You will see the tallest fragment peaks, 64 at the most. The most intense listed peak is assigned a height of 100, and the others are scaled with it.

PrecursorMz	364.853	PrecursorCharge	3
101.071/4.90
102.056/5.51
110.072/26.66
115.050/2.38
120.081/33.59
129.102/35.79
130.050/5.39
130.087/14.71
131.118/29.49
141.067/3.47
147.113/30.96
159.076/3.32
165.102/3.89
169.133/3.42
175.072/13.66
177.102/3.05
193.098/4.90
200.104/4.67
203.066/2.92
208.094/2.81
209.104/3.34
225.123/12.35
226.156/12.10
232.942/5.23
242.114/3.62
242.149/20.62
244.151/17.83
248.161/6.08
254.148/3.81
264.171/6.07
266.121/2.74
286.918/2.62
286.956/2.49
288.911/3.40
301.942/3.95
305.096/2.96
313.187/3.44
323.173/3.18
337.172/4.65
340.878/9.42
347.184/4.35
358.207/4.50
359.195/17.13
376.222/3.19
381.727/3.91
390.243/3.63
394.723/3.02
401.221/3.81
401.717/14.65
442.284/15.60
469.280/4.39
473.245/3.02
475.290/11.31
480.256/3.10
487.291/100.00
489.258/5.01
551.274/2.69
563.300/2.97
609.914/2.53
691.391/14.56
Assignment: DSAQGFPSRK
Probability correct: 95%
Mods: none | Chemical formula: C46H73N15O16 | Calculated mass: 1091.5360 Da | Share of listed intensity explained: 53% | Cleavages seen: 6 of 9 | From protein: Protein piccolo (Pclo, Q9QYX7) | Position in protein: 1417-1426 | Species: Mus musculus | Residues whose order the peaks leave open: A3-Q4, G5-F6, S8-R9
What each peak is: [(101.071, "imm Q"), (120.081, "imm F"), (129.102, "y1-H2O"), (130.087, "y1-NH3"), (147.113, "y1"), (159.076, "int. SA"), (175.072, "a2"), (200.104, "int. AQ"), (203.066, "b2"), (244.151, "y4^2"), (390.243, "y3"), (401.221, "y7-H2O^2"), (401.717, "y7-NH3^2"), (469.280, "y4-H2O"), (480.256, "y9-H2O^2"), (487.291, "y4"), (489.258, "y9^2"), (691.391, "y6")]

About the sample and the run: Sample from Mus musculus. Experimental condition: strain: C57BL/10J; extract: SDS lysate, MED FASP LysC and trypsin digest. Enzymatic digestion was performed using trypsin. The peptide ions were fragmented by HCD; the mass spectrometer was Q Exactive HF.